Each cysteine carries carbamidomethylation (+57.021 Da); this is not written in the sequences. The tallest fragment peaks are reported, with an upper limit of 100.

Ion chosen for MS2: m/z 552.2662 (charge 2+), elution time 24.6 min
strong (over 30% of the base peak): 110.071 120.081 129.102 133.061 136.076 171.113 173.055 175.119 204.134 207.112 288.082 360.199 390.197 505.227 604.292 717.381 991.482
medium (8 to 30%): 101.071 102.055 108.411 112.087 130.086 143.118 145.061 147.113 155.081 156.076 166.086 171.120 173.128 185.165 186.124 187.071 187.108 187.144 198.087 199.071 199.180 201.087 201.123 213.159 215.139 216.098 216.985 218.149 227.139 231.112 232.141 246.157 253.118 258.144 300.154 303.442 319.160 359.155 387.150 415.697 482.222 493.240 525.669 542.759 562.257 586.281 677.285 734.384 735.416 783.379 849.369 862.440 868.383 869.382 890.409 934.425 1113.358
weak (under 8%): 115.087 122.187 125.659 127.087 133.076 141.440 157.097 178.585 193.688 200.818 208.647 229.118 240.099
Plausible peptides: {"DGDVLVDADGK": 0.99}
Modifications: none
Molecular formula: C45H74N12O20
Error: +3.3 ppm
Explained intensity: 34%
Source protein: DNA-directed RNA polymerase subunit beta (rpoB, P9WGY9)
Taxon: Mycobacterium tuberculosis
Order not fixed by the main ion series: D1-G2
Marked peaks:
mz,ion
129.102,y1-H2O
130.086,y1-NH3
145.061,a2
147.113,y1
173.055,b2
186.124,y2-H2O
187.108,y2-NH3
204.134,y2
253.118,y5++
288.082,b3
319.160,y3
359.155,a4
387.150,b4
390.197,y4
482.222,b5-H2O
505.227,y5
586.281,y6-H2O
604.292,y6
717.381,y7
Probable second peptide in the scan: QDLLDHGSIDSDGQR (3+), giving y1 175.119, y3 360.199, y5 562.257, y6 677.285, y9 934.425

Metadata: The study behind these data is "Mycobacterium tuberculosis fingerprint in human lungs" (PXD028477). Organisms in this study: Homo sapiens and Mycobacterium tuberculosis H37Rv. Sample details: material: exhaled breath condensate; extract: total protein, trypsin digest. The proteins had been digested by trypsin. The measurements were made on Q Exactive HF-X.